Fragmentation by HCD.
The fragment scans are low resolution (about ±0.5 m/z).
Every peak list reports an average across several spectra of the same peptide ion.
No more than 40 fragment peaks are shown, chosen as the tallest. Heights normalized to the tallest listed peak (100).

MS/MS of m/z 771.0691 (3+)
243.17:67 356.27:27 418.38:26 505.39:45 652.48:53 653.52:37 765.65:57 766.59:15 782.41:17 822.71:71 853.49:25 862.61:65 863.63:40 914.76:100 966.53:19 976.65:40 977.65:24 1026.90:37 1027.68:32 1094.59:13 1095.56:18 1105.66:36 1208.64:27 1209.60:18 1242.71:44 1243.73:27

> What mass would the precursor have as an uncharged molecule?
That works out to 2310.185 Da: (m/z − 1.00728) × 3.

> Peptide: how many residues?
Length: 21 residues.

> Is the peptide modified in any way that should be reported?
No, there is none to report.

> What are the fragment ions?
418.38  y4
505.39  y5
652.48  y6
765.65  y14++ or y7
782.41  b7
822.71  y15++
862.61  y8
863.63  y8 isotope
914.76  y17++
976.65  y9
977.65  y9 isotope
1105.66  y10
1242.71  y11
1243.73  y11 isotope

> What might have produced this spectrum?
#1 IQLELANGTEHENPIFSSIAK | firm, 99%

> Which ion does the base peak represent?
m/z 914.76, ion y17++, the last 17 residues (LANGTEHENPIFSSIAK), charge 2+.

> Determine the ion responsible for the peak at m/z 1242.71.
m/z 1242.71, ion y11, the last 11 residues (HENPIFSSIAK), charge 1+.

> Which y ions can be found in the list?
y4, y5, y6, y8, y9, y10, y11, y15 and y17.